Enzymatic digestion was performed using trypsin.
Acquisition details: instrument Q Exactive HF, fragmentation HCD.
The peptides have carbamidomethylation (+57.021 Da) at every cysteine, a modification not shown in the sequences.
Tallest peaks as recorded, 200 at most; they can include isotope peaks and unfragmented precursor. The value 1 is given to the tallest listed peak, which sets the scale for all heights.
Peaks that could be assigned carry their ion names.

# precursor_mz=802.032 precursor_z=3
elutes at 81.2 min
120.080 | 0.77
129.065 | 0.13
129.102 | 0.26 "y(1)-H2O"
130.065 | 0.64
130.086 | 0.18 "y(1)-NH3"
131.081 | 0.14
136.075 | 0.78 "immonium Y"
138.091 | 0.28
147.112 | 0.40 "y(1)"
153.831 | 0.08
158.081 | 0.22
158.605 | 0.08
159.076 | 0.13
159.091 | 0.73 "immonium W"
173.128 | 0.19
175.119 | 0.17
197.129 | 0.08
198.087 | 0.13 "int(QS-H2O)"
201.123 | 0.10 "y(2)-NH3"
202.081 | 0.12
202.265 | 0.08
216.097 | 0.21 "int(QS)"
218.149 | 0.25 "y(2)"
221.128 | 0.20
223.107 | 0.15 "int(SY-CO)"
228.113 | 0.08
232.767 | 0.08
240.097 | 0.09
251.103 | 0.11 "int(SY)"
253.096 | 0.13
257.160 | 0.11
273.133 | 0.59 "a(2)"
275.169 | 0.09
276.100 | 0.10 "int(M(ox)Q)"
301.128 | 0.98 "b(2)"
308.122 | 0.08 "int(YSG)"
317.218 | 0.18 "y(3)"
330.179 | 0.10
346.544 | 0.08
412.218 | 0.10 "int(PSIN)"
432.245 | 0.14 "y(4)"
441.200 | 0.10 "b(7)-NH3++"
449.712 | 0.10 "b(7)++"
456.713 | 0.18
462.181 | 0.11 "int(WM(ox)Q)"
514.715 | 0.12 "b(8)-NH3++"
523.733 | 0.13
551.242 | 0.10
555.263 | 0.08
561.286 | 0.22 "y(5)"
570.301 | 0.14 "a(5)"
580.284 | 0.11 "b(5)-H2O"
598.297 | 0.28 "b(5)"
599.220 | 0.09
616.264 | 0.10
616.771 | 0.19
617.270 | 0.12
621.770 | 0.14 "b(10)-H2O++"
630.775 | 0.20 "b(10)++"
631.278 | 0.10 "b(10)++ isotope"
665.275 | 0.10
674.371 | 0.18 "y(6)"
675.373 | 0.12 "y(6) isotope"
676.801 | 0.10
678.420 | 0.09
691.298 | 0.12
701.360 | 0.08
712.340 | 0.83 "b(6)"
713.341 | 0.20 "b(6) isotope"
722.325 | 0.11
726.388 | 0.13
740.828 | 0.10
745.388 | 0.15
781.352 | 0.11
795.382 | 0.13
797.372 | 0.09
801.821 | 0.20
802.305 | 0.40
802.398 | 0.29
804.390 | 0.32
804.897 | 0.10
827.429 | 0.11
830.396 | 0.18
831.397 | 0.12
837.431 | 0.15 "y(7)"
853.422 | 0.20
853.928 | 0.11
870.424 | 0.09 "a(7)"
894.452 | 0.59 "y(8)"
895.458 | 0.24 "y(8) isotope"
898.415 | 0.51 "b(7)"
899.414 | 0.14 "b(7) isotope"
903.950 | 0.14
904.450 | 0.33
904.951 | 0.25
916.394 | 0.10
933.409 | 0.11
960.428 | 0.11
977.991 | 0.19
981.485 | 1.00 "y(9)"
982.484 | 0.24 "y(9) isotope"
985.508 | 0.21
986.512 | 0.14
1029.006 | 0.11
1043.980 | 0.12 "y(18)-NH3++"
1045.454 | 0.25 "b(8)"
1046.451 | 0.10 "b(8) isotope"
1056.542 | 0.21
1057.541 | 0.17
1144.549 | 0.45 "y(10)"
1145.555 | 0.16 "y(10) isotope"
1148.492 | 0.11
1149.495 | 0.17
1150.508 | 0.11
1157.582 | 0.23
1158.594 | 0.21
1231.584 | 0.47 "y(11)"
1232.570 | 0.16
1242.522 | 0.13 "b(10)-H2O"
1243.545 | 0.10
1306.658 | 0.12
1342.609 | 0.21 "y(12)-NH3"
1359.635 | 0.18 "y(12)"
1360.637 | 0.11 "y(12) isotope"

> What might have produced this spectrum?
- HYPSINWM(ox)QSYSGYLEDVAK 0.99